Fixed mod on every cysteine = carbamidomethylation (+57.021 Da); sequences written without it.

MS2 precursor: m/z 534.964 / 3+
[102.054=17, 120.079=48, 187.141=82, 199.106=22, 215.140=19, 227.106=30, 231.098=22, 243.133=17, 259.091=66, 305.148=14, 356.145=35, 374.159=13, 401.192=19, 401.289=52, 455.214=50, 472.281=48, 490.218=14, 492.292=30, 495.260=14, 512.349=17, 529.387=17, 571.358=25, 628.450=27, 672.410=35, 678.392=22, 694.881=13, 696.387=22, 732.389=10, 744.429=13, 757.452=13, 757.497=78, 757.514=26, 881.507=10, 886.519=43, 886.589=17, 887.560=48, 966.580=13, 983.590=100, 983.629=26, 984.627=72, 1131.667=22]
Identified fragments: 401.289 y3 | 529.387 y4 | 628.450 y5 | 757.497 y6 | 886.519 y7 | 983.590 y8 | 492.292 y8²⁺ | 694.881 y11²⁺ | 215.140 b2 | 512.349 y4-NH3 | 966.580 y8-NH3 | 455.214 b4-H2O | 187.141 a2 | 243.133 int(LE) | 356.145 int(PEE) | 120.079 imm. F
Sequence: TLEEFPEEVKLIR (prob. 0.99)
Molecular formula: C73H119N17O23; Intensity explained: 50%; Species: Arabidopsis thaliana

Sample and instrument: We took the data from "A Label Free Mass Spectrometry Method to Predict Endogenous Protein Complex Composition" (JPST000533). Source organism: Arabidopsis thaliana. Protein correlation profiling of native soluble leaf extracts from Arabidopsis to predict the composition of endogenous protein complexes. RuBisCO-depleted cytosol-enriched extracts from two biological replicates were separated by size exclusion and ion exchange chromatography, and each fraction was analysed by label-free LC-MS/MS; elution profiles were clustered to predict complexes. Leaf soluble proteins enriched by differential centrifugation, RuBisCO depleted, native SEC or mixed-bed IEX fractionation; fractions acetone precipitated, urea denatured, trypsin digested; label-free LC-MS/MS on TripleTOF 5600 (profiling) or Q Exactive (mutant SEC, CoIP). Peptides were generated by digestion with trypsin.